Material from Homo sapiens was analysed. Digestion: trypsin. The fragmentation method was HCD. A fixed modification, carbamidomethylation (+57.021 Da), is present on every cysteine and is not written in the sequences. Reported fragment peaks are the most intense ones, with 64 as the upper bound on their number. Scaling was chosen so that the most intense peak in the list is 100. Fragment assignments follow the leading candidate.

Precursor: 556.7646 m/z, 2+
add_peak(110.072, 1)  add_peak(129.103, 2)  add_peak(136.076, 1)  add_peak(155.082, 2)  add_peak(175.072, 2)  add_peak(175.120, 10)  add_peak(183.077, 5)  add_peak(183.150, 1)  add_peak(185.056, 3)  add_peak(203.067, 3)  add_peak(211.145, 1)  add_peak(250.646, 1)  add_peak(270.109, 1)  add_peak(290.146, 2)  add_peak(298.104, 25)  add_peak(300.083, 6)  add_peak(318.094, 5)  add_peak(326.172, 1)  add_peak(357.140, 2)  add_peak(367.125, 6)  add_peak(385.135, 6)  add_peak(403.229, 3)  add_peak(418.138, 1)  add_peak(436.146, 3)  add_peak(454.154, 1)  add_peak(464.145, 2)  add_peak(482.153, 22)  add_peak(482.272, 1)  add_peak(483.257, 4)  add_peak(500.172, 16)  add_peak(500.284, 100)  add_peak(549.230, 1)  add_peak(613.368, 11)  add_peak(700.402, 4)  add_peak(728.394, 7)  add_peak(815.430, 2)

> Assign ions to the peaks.
175.120 -> y1 +R, 290.146 -> y2 +D, 403.229 -> y3 +L, 500.284 -> y4 +P, 613.368 -> y5 +I, 728.394 -> y6 +D, 815.430 -> y7 +S, 183.077 -> b2 +(pyro)-QA, 298.104 -> b3 +D, 385.135 -> b4 +S, 482.272 -> y4-18, 483.257 -> y4-17, 367.125 -> b4-18, 482.153 -> b5-18, 155.082 -> a2, 270.109 -> a3, 357.140 -> a4, 175.072 -> internal-DS-28, 183.150 -> internal-IP-28, 185.056 -> internal-DS-18, 203.067 -> internal-DS, 211.145 -> internal-IP, 300.083 -> internal-DSD-18, 318.094 -> internal-DSD, 326.172 -> internal-DIP

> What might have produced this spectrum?
(pyro)-QADSDIPLDR (0.99)